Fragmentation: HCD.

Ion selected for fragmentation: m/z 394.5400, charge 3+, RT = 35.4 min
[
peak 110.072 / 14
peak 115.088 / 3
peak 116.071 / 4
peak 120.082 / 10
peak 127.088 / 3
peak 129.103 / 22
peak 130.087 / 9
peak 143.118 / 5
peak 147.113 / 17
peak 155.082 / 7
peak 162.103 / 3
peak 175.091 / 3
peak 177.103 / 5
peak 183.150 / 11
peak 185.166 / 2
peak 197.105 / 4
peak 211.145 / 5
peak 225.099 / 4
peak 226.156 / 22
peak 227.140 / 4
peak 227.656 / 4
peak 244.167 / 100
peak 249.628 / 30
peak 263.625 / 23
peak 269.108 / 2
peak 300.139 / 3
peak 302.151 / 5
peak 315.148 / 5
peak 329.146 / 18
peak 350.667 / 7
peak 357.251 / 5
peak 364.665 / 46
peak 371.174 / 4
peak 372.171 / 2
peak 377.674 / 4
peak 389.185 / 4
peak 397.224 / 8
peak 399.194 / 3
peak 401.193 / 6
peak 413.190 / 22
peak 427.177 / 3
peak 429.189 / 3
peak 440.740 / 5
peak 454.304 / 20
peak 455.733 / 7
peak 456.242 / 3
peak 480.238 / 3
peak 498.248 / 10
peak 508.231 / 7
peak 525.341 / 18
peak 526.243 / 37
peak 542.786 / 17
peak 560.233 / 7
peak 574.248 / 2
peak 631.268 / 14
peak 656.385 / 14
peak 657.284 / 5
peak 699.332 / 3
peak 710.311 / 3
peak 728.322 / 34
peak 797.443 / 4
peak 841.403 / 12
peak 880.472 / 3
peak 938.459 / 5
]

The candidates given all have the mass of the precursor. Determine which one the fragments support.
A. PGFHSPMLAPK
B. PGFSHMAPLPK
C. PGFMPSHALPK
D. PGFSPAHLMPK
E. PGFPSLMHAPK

Answer: B
Match counts for b and y ions: 12 for A, 22 for B, 11 for C, 10 for D and 8 for E.

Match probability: 90%
Fragment matches: {"y1": 147.113, "y2": 244.167, "y3": 357.251, "y4": 454.304, "y4²⁺": 227.656, "y5": 525.341, "y6": 656.385, "y7²⁺": 397.224, "y8": 880.472, "y8²⁺": 440.740, "y10²⁺": 542.786, "b2": 155.082, "b3": 302.151, "b4": 389.185, "b5": 526.243, "b5²⁺": 263.625, "b6": 657.284, "b6²⁺": 329.146, "b7": 728.322, "b7²⁺": 364.665, "b8²⁺": 413.190, "b9": 938.459, "y1-H2O": 129.103, "y1-NH3": 130.087, "y2-H2O": 226.156, "y2-NH3": 227.140, "b4-H2O": 371.174, "b5-H2O": 508.231, "b7-H2O": 710.311, "a2": 127.088, "a5": 498.248, "int. PL-CO": 183.150, "int. SH-CO": 197.105, "int. PL": 211.145, "int. SH": 225.099, "int. HM": 269.108, "int. MAP": 300.139, "int. FSH": 372.171, "int. SHMA": 427.177, "int. GFSH": 429.189, "imm H": 110.072, "imm F": 120.082}